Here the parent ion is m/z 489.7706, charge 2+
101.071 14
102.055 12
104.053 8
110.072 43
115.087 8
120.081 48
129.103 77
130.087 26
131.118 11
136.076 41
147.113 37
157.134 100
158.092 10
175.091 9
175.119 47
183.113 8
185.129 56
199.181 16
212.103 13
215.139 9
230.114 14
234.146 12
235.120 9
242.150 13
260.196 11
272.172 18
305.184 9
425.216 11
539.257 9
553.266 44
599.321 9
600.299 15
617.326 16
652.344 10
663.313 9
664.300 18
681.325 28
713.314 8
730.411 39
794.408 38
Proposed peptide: ALLQTM[+15.9949]ASK
Confidence: 99%
Modifications: oxidation on M6; Monoisotopic mass: 977.5216 Da; Mass error: +5.2 ppm; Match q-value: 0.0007; Organism: Homo sapiens; Measured neutral mass: 977.527 Da; Order not shown by the fragments: A1-L2, T5-M6
Peaks accounted for: 101.071 Q immonium | 104.053 M immonium | 129.103 y1-H2O | 130.087 y1-NH3 | 147.113 y1 | 157.134 a2 | 185.129 b2 | 212.103 internal-QT-H2O | 230.114 internal-QT | 234.146 y2 | 242.150 internal-LQ | 305.184 y3 | 553.266 y5 | 617.326 y6-CH4SO | 663.313 y6-H2O | 664.300 y6-NH3 | 681.325 y6 | 730.411 y7-CH4SO | 794.408 y7

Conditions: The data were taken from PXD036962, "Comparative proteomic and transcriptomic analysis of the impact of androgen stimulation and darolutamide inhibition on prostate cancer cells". Organism of origin: Homo sapiens. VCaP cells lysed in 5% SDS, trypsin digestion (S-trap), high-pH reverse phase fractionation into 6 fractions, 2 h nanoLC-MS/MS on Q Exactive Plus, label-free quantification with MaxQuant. The peptides result from digestion with trypsin. Acquisition: HCD on Q Exactive Plus.